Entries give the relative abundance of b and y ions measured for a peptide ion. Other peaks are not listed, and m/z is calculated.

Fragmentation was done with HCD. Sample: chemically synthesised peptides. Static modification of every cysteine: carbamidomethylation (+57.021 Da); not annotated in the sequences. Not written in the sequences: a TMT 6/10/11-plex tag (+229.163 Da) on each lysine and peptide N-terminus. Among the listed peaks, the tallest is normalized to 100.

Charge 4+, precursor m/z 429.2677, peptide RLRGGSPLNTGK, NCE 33
  217.152;2 <y2^2>
  267.676;7 <y3^2>
  286.182;30 <b6^3>
  318.533;44 <b7^3>
  356.228;11 <b8^3>
  376.276;44 <y1>
  386.271;4 <b1>
  394.242;30 <b9^3>
  428.769;31 <b6^2>
  429.766;33 <y6^2>
  433.297;100 <y2>
  477.296;7 <b7^2>
  533.838;70 <b8^2>
  534.345;67 <y3>
  590.859;63 <b9^2>
  648.388;20 <y4>

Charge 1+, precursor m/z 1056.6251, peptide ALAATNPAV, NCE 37
  189.123;1 <y2>
  286.176;12 <y3>
  301.207;65 <b1>
  400.219;1 <y4>
  414.291;77 <b2>
  485.328;100 <b3>
  556.366;70 <b4>
  657.413;35 <b5>
  771.456;29 <b6>
  868.509;2 <b7>
  939.546;2 <b8>

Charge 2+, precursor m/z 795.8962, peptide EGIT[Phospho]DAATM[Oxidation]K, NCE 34
  359.213;100 <b1>
  376.276;74 <y1>
  416.234;67 <b2>
  523.311;12 <y2>
  529.318;75 <b3>
  624.359;23 <y3>
  695.396;21 <y4>
  710.332;4 <b4>
  766.433;58 <y5>
  825.359;28 <b5>
  881.460;31 <y6>
  896.396;7 <b6>
  967.434;5 <b7>

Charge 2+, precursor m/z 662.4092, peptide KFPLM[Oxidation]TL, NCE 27
  233.150;11 <y2>
  380.185;11 <y3>
  472.820;50 <b4^2>
  546.338;100 <b5^2>
  587.428;35 <b1>
  590.322;24 <y5>
  596.862;67 <b6^2>
  734.497;31 <b2>
  737.390;16 <y6>
  944.633;9 <b4>

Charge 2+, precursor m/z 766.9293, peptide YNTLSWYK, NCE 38
  376.276;100 <y1>
  393.234;66 <b1>
  507.276;61 <b2>
  539.339;84 <y2>
  608.324;74 <b3>
  721.408;60 <b4>
  725.418;48 <y3>
  808.440;66 <b5>
  812.450;72 <y4>
  925.534;25 <y5>
  994.520;18 <b6>
  1026.582;14 <y6>
  1140.625;19 <y7>
  1157.583;9 <b7>

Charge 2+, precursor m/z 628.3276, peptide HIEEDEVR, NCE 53
  175.119;100 <y1>
  274.187;76 <y2>
  367.229;98 <b1>
  369.703;2 <b4^2>
  403.230;26 <y3>
  480.313;19 <b2>
  518.257;9 <y4>
  609.356;10 <b3>
  647.299;5 <y5>
  738.398;3 <b4>
  776.342;3 <y6>
  853.425;10 <b5>
  889.426;2 <y7>

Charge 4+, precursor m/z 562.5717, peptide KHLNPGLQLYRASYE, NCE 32
  148.060;23 <y1>
  294.218;4 <b1^2>
  311.124;6 <y2>
  317.876;22 <b4^3>
  350.227;9 <b5^3>
  362.747;10 <b2^2>
  369.234;24 <b6^3>
  406.929;3 <b7^3>
  419.289;15 <b3^2>
  449.615;1 <b8^3>
  476.311;87 <b4^2>
  487.310;2 <b9^3>
  524.837;6 <b5^2>
  541.664;4 <b10^3>
  553.348;100 <b6^2>
  587.428;2 <b1>
  593.698;10 <b11^3>
  609.890;41 <b7^2>
  617.377;3 <b12^3>
  625.294;5 <y5>
  646.388;24 <b13^3>
  673.919;23 <b8^2>
  700.742;7 <b14^3>
  730.461;2 <b9^2>
  788.357;25 <y6>
  901.441;25 <y7>
  951.614;2 <b4>
  1029.500;13 <y8>
  1142.584;2 <y9>

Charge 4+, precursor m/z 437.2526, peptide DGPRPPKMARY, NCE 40
  182.081;8 <y1>
  328.190;38 <b4^2>
  338.182;3 <y2>
  345.197;100 <b1>
  364.546;6 <y7^3>
  376.716;4 <b5^2>
  402.219;78 <b2>
  402.917;19 <b7^3>
  409.219;4 <y3>
  446.597;8 <b8^3>
  448.931;2 <y9^3>
  449.263;7 <y5^2>
  467.938;50 <y10^3>
  470.276;15 <b9^3>
  497.789;49 <y6^2>
  540.260;6 <y4>
  546.315;65 <y7^2>
  994.571;2 <y6>

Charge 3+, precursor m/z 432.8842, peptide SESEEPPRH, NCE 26
  156.077;5 <y1>
  205.119;2 <y3^2>
  253.645;44 <y4^2>
  312.178;5 <y2>
  317.202;3 <b1>
  409.231;37 <y3>
  446.245;27 <b2>
  506.283;100 <y4>
  533.277;44 <b3>
  571.288;4 <b8^2>
  635.326;13 <y5>
  662.319;91 <b4>
  764.369;8 <y6>
  791.362;49 <b5>

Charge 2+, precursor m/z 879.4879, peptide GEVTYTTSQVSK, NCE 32
  287.192;15 <b1>
  376.276;52 <y1>
  416.234;91 <b2>
  463.308;100 <y2>
  515.303;73 <b3>
  562.376;44 <y3>
  616.350;64 <b4>
  690.435;25 <y4>
  736.396;1 <y11^2>
  777.467;45 <y5>
  779.414;56 <b5>
  878.514;50 <y6>
  880.461;44 <b6>
  979.562;67 <y7>
  981.509;24 <b7>
  1068.541;19 <b8>
  1142.625;45 <y8>
  1196.600;37 <b9>
  1243.673;59 <y9>
  1295.668;42 <b10>
  1342.742;26 <y10>
  1382.700;17 <b11>
  1471.784;8 <y11>